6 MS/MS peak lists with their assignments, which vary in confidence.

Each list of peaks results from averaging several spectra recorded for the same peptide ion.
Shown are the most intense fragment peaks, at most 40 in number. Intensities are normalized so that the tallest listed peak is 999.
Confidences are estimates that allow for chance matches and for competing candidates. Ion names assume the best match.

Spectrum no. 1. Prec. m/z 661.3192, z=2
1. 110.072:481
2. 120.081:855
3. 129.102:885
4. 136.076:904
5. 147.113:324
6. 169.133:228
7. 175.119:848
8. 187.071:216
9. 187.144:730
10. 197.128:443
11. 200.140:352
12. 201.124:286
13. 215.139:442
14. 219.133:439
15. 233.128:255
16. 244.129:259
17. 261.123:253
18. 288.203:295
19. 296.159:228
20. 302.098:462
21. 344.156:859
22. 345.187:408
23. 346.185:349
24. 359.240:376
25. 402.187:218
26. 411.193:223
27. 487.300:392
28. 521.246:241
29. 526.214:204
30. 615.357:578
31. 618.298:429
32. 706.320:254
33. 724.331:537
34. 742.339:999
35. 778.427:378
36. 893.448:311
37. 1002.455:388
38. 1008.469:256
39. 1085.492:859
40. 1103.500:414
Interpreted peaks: 120.081 -> imm F, 136.076 -> imm Y, 201.124 -> y2-H2O, 219.133 -> y2, 411.193 -> b7-H2O(2+), 724.331 -> b6-H2O, 742.339 -> b6, 1002.455 -> b8, 1085.492 -> b9-H2O, 1103.500 -> b9
Putative IDs: {"KYDFSTPYTIS": 0.90}
Mods: none; Calculated mass: 1320.6238 Da

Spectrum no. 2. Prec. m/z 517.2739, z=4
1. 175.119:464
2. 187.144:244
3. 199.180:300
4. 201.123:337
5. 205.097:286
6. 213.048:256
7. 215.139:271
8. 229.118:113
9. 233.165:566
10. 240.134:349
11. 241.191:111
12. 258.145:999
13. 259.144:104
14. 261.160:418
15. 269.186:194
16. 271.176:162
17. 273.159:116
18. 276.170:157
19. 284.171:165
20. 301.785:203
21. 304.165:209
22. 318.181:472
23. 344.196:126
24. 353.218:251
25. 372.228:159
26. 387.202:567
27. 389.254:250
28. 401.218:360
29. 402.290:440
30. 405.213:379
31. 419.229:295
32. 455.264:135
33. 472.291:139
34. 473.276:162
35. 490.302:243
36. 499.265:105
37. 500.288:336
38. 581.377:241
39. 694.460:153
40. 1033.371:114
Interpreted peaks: 199.180 -> a2, 284.171 -> y2, 318.181 -> b6(2+), 581.377 -> y5, 694.460 -> y6
Putative IDs: {"LIGDVHGC(+57.02)YDELIALLHK": 0.60}

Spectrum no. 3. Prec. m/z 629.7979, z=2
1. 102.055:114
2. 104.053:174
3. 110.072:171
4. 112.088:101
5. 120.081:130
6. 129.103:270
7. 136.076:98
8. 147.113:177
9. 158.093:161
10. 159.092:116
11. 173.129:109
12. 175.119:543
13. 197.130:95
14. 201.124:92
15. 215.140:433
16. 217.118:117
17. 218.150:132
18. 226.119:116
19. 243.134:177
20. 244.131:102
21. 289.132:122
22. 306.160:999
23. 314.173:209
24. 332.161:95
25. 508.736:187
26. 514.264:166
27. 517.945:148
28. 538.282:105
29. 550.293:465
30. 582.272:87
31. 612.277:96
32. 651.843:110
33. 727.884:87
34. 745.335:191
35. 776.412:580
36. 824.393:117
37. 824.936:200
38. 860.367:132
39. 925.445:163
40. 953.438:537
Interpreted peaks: 102.055 -> imm E, 104.053 -> imm M, 112.088 -> imm R-NH3, 120.081 -> imm F, 136.076 -> imm Y, 158.093 -> y1-NH3, 175.119 -> y1, 215.140 -> a2, 243.134 -> b2, 289.132 -> y2-NH3, 306.160 -> y2, 508.736 -> y7(2+), 514.264 -> b4, 582.272 -> y4, 745.335 -> y5, 824.393 -> b6, 860.367 -> y6, 925.445 -> a7, 953.438 -> b7
Putative IDs: {"LERDYFEMR": 0.99}
Mods: none; Calculated mass: 1257.5812 Da

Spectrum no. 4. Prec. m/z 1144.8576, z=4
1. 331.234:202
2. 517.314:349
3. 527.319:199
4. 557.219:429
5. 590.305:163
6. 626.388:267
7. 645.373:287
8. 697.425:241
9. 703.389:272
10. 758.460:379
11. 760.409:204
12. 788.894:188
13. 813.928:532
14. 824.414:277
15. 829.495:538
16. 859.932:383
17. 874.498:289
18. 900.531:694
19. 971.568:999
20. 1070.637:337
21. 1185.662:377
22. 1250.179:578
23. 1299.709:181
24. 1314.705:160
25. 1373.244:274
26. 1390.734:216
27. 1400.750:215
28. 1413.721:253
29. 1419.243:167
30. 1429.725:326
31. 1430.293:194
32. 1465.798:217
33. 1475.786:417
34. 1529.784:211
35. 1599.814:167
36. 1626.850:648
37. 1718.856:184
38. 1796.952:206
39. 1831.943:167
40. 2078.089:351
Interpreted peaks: 331.234 -> y3, 517.314 -> y4, 527.319 -> b5, 557.219 -> internal PESQD, 626.388 -> b6, 645.373 -> y5, 697.425 -> b7, 758.460 -> y6, 788.894 -> b15(2+), 813.928 -> y15(2+), 824.414 -> b16(2+), 829.495 -> y7, 859.932 -> b17(2+), 900.531 -> y8, 971.568 -> y9, 1070.637 -> y10, 1185.662 -> y11, 1250.179 -> y25(2+), 1299.709 -> y26(2+), 1373.244 -> y27(2+), 1390.734 -> b28(2+), 1400.750 -> y13, 1413.721 -> b14, 1419.243 -> b29(2+), 1475.786 -> b30(2+), 1529.784 -> y14, 1626.850 -> y15, 1718.856 -> b17, 1796.952 -> y17, 1831.943 -> b18, 2078.089 -> b20
Putative IDs: {"KLADVVASLNADSEYAAIFVPGGHGALIGLPESQDVAAALQWAIK": 0.99}
Mods: none; Calculated mass: 4575.4013 Da

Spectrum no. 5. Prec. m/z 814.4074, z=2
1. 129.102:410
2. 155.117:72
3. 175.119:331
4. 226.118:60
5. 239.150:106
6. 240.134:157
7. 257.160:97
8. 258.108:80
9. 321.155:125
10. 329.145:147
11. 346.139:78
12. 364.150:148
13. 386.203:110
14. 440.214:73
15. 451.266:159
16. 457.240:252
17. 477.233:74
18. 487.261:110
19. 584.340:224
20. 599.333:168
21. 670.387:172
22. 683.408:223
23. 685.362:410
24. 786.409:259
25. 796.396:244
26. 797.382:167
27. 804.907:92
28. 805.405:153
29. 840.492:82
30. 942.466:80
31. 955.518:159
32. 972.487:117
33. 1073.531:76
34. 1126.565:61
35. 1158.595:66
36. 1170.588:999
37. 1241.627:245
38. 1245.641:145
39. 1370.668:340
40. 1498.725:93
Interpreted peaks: 175.119 -> y1, 240.134 -> b2-H2O, 440.214 -> b4-H2O, 487.261 -> y4, 685.362 -> y6, 786.409 -> y7, 805.405 -> precursor-H2O(2+), 972.487 -> y8, 1073.531 -> y9, 1170.588 -> y10, 1241.627 -> y11, 1370.668 -> y12
Putative IDs: {"KQ(+0.98)EAPTWTPTPNTR": 0.99}
Mods: deamidation on Q2; Calculated mass: 1626.8002 Da

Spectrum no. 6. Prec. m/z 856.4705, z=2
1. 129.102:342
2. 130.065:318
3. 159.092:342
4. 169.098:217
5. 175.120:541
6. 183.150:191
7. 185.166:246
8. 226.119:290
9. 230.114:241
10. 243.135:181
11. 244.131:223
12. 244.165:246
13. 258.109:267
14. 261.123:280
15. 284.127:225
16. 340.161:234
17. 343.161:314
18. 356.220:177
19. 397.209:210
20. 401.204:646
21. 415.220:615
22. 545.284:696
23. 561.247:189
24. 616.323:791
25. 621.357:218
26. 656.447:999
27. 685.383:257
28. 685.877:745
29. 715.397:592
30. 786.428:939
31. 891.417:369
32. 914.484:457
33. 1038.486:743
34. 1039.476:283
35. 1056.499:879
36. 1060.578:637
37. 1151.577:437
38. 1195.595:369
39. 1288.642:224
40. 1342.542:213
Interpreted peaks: 175.120 -> y1, 258.109 -> internal AGE, 621.357 -> y12(2+), 656.447 -> y6, 685.877 -> y13(2+), 1038.486 -> b10-H2O, 1039.476 -> b10-NH3, 1056.499 -> b10
Putative IDs: {"LLDEGRAGEN(+0.98)VGVLLR": 0.90}
Mods: deamidation on N10; Calculated mass: 1710.9264 Da

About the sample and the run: Sampled organism(s): Escherichia coli. MS2 fragmentation method: HCD.